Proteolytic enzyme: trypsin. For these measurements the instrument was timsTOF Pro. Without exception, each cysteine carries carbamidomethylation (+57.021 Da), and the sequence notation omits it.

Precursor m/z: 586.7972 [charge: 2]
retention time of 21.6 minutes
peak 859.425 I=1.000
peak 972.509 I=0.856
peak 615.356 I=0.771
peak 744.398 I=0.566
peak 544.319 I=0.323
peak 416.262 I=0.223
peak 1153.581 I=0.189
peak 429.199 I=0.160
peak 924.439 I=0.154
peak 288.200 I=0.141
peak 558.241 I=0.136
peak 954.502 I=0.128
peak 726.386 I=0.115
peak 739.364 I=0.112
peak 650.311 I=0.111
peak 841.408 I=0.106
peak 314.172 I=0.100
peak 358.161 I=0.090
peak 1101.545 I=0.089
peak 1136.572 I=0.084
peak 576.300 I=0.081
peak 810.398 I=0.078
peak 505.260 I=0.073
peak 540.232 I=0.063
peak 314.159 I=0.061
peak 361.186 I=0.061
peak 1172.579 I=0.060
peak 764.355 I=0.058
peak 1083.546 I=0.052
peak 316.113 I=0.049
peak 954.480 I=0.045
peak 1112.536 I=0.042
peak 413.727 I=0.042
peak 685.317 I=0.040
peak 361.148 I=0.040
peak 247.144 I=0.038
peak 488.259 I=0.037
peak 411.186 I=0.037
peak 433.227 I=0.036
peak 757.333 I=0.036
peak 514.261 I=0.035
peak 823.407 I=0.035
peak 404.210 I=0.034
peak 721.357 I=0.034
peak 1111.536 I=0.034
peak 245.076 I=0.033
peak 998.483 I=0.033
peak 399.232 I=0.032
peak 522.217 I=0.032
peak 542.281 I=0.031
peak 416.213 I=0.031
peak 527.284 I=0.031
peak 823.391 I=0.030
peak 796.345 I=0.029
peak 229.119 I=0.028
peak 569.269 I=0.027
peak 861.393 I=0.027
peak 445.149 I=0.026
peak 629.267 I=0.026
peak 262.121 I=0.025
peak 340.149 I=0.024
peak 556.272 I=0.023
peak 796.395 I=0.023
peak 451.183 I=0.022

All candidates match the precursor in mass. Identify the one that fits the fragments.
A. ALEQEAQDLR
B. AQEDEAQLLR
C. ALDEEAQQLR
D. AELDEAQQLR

Answer: D (AELDEAQQLR). Matched b and y fragment ions: 5 for A, 3 for B, 11 for C and 14 for D.

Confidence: almost certain, 99%
Annotation: 288.20 (y2) | 416.26 (y3) | 544.32 (y4) | 615.36 (y5) | 744.40 (y6) | 859.43 (y7) | 972.51 (y8) | 1101.55 (y9) | 314.17 (b3) | 429.20 (b4) | 558.24 (b5) | 629.27 (b6) | 757.33 (b7) | 998.48 (b9) | 399.23 (y3-17) | 527.28 (y4-17) | 726.39 (y6-18) | 841.41 (y7-18) | 954.50 (y8-18) | 1083.55 (y9-18) | 542.28 (y9-18^2) | 411.19 (b4-18) | 540.23 (b5-18) | 229.12 (LD internal) | 245.08 (DE internal) | 316.11 (DEA internal) | 340.15 (ELD-18 internal) | 358.16 (ELD internal)
Probably mixed in: VFNAYATKDAA (2+), giving 247.14 (b2) | 361.19 (b3) | 404.21 (y4) | 505.26 (y5) | 576.30 (y6) | 739.36 (y7) | 810.40 (y8) | 924.44 (y9)